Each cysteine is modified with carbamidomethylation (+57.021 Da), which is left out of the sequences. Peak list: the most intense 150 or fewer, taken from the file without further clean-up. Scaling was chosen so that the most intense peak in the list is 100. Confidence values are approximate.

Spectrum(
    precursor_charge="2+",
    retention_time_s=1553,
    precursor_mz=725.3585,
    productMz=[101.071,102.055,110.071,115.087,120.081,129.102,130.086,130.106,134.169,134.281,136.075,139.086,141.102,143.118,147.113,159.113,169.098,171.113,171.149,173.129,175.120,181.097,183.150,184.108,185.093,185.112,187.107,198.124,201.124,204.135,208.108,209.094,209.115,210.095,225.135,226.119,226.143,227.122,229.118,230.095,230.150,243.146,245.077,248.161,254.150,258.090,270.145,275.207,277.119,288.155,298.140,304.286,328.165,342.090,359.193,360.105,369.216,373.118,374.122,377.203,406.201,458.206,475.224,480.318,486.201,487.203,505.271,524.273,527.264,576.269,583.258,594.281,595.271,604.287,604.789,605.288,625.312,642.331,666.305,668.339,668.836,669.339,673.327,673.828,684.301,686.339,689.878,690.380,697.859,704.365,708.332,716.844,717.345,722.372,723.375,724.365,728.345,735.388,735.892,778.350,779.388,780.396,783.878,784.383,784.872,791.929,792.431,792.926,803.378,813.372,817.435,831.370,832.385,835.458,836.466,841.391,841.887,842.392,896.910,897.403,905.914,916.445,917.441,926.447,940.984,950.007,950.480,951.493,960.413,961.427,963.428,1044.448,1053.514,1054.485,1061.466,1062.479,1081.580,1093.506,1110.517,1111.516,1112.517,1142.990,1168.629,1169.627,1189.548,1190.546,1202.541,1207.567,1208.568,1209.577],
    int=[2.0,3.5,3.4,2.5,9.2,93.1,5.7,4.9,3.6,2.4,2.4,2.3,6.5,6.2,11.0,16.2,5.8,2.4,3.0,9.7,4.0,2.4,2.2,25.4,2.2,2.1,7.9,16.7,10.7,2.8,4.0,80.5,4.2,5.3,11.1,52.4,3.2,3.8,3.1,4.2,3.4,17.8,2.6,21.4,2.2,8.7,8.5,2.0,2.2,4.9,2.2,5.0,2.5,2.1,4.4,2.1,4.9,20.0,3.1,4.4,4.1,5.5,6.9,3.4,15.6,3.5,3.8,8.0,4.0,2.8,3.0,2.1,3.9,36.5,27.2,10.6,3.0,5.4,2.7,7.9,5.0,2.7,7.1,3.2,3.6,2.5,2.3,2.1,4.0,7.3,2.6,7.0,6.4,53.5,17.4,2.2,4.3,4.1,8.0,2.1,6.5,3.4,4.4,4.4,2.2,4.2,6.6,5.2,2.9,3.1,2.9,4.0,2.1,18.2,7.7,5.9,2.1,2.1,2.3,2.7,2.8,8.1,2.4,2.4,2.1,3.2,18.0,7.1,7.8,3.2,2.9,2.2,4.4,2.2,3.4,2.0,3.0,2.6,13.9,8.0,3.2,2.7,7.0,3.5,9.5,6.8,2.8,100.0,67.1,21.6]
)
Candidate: NKPCDLPTFETK
How sure: very strong
Also possible: none found
Formula: C63H100N16O21S
Calculated monoisotopic mass: 1448.6970 Da
Explained intensity: 62%
Species: Toxoplasma gondii
Stretches of unproven order: none
Fragment annotation: 102.055 imm(E), 120.081 imm(F), 129.102 y1-H2O, 130.086 y1-NH3, 130.106 y1-H2O isotope, 147.113 y1, 201.124 int(DL-CO), 225.135 b2-H2O, 226.119 b2-NH3, 227.122 b2-NH3 isotope, 229.118 int(DL), 230.095 int(PC-CO), 230.150 y2-H2O, 243.146 b2, 248.161 y2, 258.090 int(PC), 277.119 int(FE), 359.193 y3-H2O, 373.118 int(PCD), 374.122 int(PCD) isotope, 377.203 y3, 486.201 int(PCDL), 487.203 int(PCDL) isotope, 524.273 y4, 576.269 int(PTFET), 583.258 int(PCDLP), 604.287 y10++, 604.789 y10++ isotope, 605.288 y10++ 2nd isotope, 625.312 y5, 668.339 y11++, 668.836 y11++ isotope, 669.339 y11++ 2nd isotope, 684.301 int(PCDLPT), 704.365 y6-H2O, 716.844 precursor-NH3++, 717.345 precursor-NH3++ isotope, 722.372 y6, 723.375 y6 isotope, 728.345 b6, 817.435 y7-H2O, 835.458 y7, 836.466 y7 isotope, 926.447 b8, 950.480 y8, 1093.506 y9-NH3, 1110.517 y9, 1111.516 y9 isotope, 1112.517 y9 2nd isotope, 1189.548 y10-H2O, 1190.546 y10-H2O isotope, 1202.541 b10, 1207.567 y10, 1208.568 y10 isotope, 1209.577 y10 2nd isotope

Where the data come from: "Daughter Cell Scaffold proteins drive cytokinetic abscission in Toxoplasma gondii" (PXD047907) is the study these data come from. Source organism: Toxoplasma gondii GT1. Tachyzoite lysates immunoprecipitated with anti-HA (Protein A beads); inputs urea/trypsin digested, IPs digested with iST kit (Trypsin/LysC); nanoLC C18 90 min gradient on Q Exactive HF, DDA top20 HCD. The sample: material: tachyzoites. Proteolytic enzyme: trypsin.